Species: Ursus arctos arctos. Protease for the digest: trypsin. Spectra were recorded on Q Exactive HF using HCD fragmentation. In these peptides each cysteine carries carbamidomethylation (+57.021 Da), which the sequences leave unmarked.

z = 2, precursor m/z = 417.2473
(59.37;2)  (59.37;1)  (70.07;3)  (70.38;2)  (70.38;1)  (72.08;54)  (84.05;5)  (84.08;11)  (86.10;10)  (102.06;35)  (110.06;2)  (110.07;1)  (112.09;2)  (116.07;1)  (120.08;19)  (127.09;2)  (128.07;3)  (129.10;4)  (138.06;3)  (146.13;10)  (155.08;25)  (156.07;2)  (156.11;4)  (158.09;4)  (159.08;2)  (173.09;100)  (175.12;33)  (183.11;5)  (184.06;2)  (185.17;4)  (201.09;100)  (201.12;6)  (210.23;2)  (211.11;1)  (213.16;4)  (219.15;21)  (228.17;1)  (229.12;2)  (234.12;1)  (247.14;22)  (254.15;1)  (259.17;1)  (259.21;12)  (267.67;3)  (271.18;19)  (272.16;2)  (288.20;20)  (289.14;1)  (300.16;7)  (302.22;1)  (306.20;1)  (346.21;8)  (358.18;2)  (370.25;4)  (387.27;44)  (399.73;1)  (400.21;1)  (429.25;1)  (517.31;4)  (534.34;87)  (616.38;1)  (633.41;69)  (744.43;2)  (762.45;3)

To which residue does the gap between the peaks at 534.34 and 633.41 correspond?
The gap comes to 99.07. The residue that fits is valine (V), residue mass 99.07.

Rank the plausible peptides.
AEVFVIR
Match confidence: 99%

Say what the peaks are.
173.09: a2, 201.09: b2, 534.34: y4, 633.41: y5, 72.08: Imm-V, 387.27: y3, 102.06: Imm-E, 175.12: y1, 247.14: internal-VF, 219.15: internal-VF-CO, 288.20: y2, 120.08: Imm-F, 271.18: y2-NH3, 86.10: Imm-L/I, 346.21: internal-VFV, 300.16: b3, 201.12: internal-EV-CO, 84.05: Imm-E-H2O, 370.25: y3-NH3, 517.31: y4-NH3, 158.09: y1-NH3, 185.17: internal-VI-CO, 213.16: internal-VI, 267.67: y4++, 762.45: y6, 744.43: y6-H2O, 112.09: Imm-R-NH3, 272.16: a3, 229.12: internal-EV, 211.11: internal-EV-H2O, 616.38: y5-NH3

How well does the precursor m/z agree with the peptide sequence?
A theoretical m/z of 417.2476 puts the error at -0.8 ppm.